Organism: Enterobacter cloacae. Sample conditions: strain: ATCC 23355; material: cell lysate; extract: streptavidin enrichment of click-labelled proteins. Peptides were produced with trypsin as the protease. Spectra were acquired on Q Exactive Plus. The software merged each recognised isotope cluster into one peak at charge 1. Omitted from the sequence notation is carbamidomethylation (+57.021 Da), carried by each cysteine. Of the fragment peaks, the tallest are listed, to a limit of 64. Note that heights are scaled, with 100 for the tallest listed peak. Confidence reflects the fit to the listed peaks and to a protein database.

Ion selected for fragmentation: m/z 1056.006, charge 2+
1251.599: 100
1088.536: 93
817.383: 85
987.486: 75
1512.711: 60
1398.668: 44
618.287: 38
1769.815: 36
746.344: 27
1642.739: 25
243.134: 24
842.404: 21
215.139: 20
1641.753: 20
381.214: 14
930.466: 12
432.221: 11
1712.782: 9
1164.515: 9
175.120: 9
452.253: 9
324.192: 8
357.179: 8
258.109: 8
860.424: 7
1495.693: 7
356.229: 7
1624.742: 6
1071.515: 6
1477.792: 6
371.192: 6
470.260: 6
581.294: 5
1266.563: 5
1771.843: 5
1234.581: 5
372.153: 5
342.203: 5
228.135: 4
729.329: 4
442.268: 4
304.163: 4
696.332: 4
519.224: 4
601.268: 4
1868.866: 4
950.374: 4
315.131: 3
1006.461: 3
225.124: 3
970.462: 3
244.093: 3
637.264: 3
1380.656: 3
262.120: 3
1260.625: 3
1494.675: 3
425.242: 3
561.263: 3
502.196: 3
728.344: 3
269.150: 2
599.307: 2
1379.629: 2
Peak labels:
- y1 +R, 175.120
- y2 +E, 304.163
- y3 +Q, 432.221
- y4 +E, 561.263
- y5 +G, 618.287
- y6 +Q, 746.344
- y7 +A, 817.383
- y8 +I, 930.466
- y9 +G, 987.486
- y10 +T, 1088.536
- y11 +Y, 1251.599
- y12 +F, 1398.668
- y13 +N, 1512.711
- y14 +E, 1641.753
- y15 +A, 1712.782
- y16 +G, 1769.815
- y17 +V, 1868.866
- b2 +EL, 243.134
- b3 +V, 342.203
- b5 +GA, 470.260
- b6 +E, 599.307
- b8 +NF, 860.424
- y9-NH3, 970.462
- y10-NH3, 1071.515
- y11-NH3, 1234.581
- y12-H2O, 1380.656
- y13-NH3, 1495.693
- b2-H2O, 225.124
- b3-H2O, 324.192
- b4-H2O, 381.214
- b5-H2O, 452.253
- b6-H2O, 581.294
- b8-H2O, 842.404
- b9-NH3, 1006.461
- b11-NH3, 1164.515
- a2, 215.139
- a5, 442.268
- internal-VGA, 228.135
- internal-EN, 244.093
- internal-EQ, 258.109
- internal-NF, 262.120
- internal-AEN, 315.131
- internal-VGAE, 357.179
- internal-GAEN, 372.153
Rank 1: ELVGAENFYTGIAQGEQER
Reliability: 99%
Monoisotopic mass: 2109.9967 Da
Matched intensity: 89%
Bond coverage: 17 of 18
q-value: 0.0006
Measured neutral mass: 2109.997 Da
Order not fixed by the main ion series: E1-L2